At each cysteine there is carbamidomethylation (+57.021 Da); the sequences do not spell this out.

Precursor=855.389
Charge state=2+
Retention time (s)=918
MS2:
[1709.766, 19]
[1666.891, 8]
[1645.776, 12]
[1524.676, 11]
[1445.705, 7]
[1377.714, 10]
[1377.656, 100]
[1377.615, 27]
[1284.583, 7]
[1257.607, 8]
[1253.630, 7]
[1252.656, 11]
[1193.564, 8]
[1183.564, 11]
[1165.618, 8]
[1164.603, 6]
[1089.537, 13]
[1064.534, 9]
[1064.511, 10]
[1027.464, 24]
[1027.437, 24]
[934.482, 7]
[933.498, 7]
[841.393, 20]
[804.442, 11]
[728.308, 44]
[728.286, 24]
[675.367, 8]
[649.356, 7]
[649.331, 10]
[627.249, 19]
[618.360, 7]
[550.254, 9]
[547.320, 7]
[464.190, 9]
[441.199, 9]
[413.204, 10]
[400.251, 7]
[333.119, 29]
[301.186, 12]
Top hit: ASM[+15.9949]PNEMEWAFVGPK 90%
Mods: oxidation on M3
Molecular formula: C76H112N18O23S2
Matched intensity: 15%
Backbone bonds with an ion: 8 of 14
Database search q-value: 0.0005
Species: Pseudomonas syringae
Order not shown by the fragments: A1-N5, G13-K15
Matched peaks:
1709.77,prec
301.19,y3
804.44,y7
1064.53,y9
1193.56,y10
547.32,y5
933.50,y8
400.25,y4
618.36,y6

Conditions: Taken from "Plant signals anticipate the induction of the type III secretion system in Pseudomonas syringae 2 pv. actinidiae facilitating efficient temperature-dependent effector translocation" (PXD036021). The biological material was derived from Pseudomonas syringae. The sample: material: culture supernatant (secretome); medium: hrp-inducing minimal medium (HIM). Proteins were cut into peptides with trypsin. Mass spectrometer used: TripleTOF 5600.